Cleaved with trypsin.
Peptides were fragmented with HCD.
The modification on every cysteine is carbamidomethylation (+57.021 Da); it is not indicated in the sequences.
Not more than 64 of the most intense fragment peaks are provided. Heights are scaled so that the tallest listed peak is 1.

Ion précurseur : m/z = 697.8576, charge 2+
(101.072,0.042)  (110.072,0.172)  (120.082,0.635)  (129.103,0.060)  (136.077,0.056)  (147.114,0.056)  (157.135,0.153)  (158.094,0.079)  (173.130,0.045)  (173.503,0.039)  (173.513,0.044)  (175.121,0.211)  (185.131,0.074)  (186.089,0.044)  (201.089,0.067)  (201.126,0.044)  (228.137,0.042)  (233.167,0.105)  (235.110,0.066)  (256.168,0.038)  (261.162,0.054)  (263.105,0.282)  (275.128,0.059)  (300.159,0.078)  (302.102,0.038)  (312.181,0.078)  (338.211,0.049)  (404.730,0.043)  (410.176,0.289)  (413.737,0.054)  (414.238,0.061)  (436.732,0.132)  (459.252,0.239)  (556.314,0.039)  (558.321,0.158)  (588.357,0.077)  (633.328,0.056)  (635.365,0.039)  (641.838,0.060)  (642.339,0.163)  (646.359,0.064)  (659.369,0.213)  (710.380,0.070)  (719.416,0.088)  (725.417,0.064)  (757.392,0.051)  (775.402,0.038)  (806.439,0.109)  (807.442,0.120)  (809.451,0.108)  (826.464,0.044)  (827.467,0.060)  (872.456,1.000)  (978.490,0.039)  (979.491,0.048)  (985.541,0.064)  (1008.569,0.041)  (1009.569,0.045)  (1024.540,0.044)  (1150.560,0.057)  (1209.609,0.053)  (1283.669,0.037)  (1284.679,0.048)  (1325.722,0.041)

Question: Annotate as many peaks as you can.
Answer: immonium Q at 101.072, immonium F at 120.082, y(1)-17 at 158.094, y(1) at 175.121, internal FL-28 at 233.167, a(2) at 235.110, internal FL at 261.162, b(2) at 263.105, b(3) at 410.176, y(7)^2+ at 436.732, y(5) at 646.359, y(6)-18 at 757.392, y(6) at 775.402, y(7) at 872.456, y(8) at 985.541

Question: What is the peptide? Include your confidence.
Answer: FDFLPETEQIR
Reliability: 0.99
Runners-up: n/a

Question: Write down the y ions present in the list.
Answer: y1, y5, y6, y7 and y8.